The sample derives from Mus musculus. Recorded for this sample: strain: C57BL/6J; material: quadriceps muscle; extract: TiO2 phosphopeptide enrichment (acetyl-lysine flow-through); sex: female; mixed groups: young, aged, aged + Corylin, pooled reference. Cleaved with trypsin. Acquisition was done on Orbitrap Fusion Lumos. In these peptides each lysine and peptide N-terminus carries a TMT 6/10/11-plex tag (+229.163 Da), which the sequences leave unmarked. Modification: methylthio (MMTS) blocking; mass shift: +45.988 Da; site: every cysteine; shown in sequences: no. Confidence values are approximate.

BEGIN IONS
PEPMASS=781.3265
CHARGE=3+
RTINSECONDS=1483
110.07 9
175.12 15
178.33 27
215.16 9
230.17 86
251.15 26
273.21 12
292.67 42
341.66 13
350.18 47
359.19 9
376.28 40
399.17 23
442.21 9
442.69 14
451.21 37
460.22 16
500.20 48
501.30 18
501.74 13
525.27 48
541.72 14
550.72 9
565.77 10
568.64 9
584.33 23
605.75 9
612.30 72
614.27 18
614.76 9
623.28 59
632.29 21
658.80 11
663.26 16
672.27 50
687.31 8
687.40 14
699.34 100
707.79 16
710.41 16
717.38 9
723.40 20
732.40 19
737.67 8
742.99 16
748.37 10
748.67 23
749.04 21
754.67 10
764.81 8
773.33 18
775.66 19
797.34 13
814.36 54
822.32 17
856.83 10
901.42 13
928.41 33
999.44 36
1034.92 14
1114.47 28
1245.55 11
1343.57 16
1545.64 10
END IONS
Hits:
* RDT[Phospho]DSDTQDANDSSCK 95%
Precursor error: -1.2 ppm | Share of listed intensity explained: 77% | Cleavages seen: 14 of 15 | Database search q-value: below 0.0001 | From protein: Disks large-associated protein 4 (Dlgap4, B1AZP2) | Protein positions: 712-727 | Observed mass: 2340.958 Da | Order not shown by the fragments: R1-D2
Peak labels:
mz,ion
230.17,cleaved tag
251.15,b2^2
292.67,b3-H3PO4^2
341.66,b3^2
350.18,b4-H3PO4^2
376.28,y1
399.17,b4^2
442.69,b5^2
451.21,b6-H3PO4^2
500.20,b6^2
501.30,b2
501.74,b7-H3PO4^2
525.27,y2
541.72,b7-H2O^2
550.72,b7^2
565.77,b8-H3PO4^2
584.33,b3-H3PO4
605.75,b8-H2O^2
612.30,y3
614.76,b8^2
623.28,b9-H3PO4^2
658.80,b10-H3PO4^2
663.26,b9-H2O^2
672.27,b9^2
699.34,y4
707.79,b10^2
748.67,precursor-H3PO4^3
764.81,b11^2
775.66,precursor-NH3^3
797.34,b4
814.36,y5
822.32,b12^2
856.83,b13-H2O^2
901.42,b6-H3PO4
928.41,y6
999.44,y7
1114.47,y8
1245.55,b9-H3PO4
1343.57,y10
1545.64,y12